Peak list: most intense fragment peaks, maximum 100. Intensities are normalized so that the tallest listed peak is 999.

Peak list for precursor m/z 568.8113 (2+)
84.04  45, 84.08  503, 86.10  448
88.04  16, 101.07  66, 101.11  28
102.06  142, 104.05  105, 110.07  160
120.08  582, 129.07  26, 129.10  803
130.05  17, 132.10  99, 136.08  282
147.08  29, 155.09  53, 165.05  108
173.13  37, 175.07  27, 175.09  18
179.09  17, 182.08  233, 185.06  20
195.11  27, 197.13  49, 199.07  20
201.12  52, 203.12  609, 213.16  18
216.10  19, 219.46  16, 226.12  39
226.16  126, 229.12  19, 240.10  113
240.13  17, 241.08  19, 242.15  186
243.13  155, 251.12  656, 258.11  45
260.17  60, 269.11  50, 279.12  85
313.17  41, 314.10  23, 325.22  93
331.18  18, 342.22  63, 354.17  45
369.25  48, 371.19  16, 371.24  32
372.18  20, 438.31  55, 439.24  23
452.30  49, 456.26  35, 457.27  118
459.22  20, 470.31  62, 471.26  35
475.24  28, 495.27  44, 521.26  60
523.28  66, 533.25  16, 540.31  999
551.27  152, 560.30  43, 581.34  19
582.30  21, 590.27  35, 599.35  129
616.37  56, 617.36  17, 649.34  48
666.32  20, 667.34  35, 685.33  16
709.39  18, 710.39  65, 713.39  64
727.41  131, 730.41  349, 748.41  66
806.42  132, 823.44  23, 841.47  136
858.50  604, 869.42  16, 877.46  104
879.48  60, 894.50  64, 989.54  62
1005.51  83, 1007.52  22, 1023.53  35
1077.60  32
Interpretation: FMKNKVEQL (confident)
Modifications: none | Theoretical neutral mass: 1135.6060 Da | Precursor error: +1.8 ppm | Intensity explained: 46% | Cleavages seen: 8 of 8 | Protein match: ELKS/Rab6-interacting/CAST family member 1 (ERC1, Q8IUD2) | Residues: 435-443 | Organism: Homo sapiens | Measured neutral mass: 1135.608 Da | Residues whose order the peaks leave open: none
Peaks accounted for: 251.12 (a2); 858.50 (y7); 120.08 (immonium F); 84.08 (immonium K-17); 86.10 (immonium L/I); 730.41 (y6); 242.15 (y2-18); 243.13 (y2-17); 102.06 (immonium E); 841.47 (y7-17); 599.35 (y5-17); 104.05 (immonium M); 877.46 (b7); 132.10 (y1); 279.12 (b2); 1005.51 (b8); 101.07 (immonium Q); 748.41 (b6); 713.39 (y6-17); 989.54 (y8); 470.31 (int KNKV); 521.26 (b4); 616.37 (y5); 649.34 (b5); 495.27 (y8^2+); 560.30 (parent-17^2+); 471.26 (int NKVE); 371.24 (int KNK); 101.11 (immonium K); 372.18 (y3-17); 371.19 (y3-18)

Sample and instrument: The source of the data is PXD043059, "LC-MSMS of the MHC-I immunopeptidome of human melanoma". Species sampled: Homo sapiens. Sample details: extract: MHC class I immunoprecipitated peptides. No protease digestion was performed before the peptides were measured. Note that the instrument was orbitrap.